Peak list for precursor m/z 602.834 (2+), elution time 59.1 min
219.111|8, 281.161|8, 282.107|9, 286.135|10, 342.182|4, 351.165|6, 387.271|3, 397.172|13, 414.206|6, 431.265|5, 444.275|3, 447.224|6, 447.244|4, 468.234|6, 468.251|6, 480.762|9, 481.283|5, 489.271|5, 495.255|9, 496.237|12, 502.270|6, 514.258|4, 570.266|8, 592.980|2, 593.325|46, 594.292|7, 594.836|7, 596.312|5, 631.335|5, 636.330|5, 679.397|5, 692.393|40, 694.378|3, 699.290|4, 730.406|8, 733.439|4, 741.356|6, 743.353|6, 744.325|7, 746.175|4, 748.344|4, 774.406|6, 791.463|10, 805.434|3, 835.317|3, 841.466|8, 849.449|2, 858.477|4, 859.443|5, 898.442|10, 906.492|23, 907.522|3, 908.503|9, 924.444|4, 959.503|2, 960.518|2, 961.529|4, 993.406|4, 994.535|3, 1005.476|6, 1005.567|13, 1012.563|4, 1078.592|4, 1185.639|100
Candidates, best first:
1. QAVDVVVFAEK | 99%
Modified residues: none
Chemical formula: C55H89N13O17
Calculated mass: 1203.6499 Da
Cleavages seen: 6 of 10
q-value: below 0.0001
Protein match: WGR domain protein (Fjoh_4733, A5FAP3)
Protein positions: 922-932
Protein's organism: Flavobacterium johnsoniae
Neutral mass: 1203.653 Da
Matched peaks: 281.16: b3-H2O, 397.17: b4-NH3, 414.21: b4, 447.22: int(VFAE), 495.26: b5-H2O, 496.24: b5-NH3, 593.33: y5, 692.39: y6, 694.38: b7-NH3, 791.46: y7, 858.48: b8, 906.49: y8, 1005.57: y9

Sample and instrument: Origin (species): Flavobacterium johnsoniae. Protein digestion was performed with trypsin. The instrument used was timsTOF Pro.